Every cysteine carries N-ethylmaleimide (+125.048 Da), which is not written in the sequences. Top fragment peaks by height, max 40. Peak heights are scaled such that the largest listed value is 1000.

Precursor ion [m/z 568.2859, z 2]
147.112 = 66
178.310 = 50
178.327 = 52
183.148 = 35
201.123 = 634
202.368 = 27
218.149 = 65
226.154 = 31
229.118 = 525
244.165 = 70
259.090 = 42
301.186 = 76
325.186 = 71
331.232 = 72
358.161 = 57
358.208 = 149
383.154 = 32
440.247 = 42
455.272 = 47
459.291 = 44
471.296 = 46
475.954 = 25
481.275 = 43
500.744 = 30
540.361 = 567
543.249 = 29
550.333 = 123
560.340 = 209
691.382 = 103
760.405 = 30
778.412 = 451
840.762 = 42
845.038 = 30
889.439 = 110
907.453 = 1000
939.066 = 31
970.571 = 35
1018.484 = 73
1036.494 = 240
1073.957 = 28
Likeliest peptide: VEESMTQLAK
Estimated confidence: very strong
Competing matches: none
Modifications: none; Formula: C47H82N12O18S; Theoretical neutral mass: 1134.5591 Da; Intensity explained: 69%; Bond coverage: 9 of 9; Neutral mass: 1134.557 Da
Fragment ions: y(1) at 147.112, a(2) at 201.123, y(2) at 218.149, b(2) at 229.118, internal EE at 259.090, y(3) at 331.232, b(3) at 358.161, y(4) at 459.291, y(5) at 560.340, y(6) at 691.382, y(7)-H2O at 760.405, y(7) at 778.412, y(8)-H2O at 889.439, y(8) at 907.453, y(9)-H2O at 1018.484, y(9) at 1036.494

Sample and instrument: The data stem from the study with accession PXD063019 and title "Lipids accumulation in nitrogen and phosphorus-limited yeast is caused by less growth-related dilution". Species in the dataset: Yarrowia lipolytica and Rhodotorula toruloides. Recorded for this sample: strain: IFO0880; material: cells; method: label-free data-dependent acquisition, Orbitrap Fusion Lumos. Cleavage enzyme: trypsin. For these spectra the fragmentation method was HCD.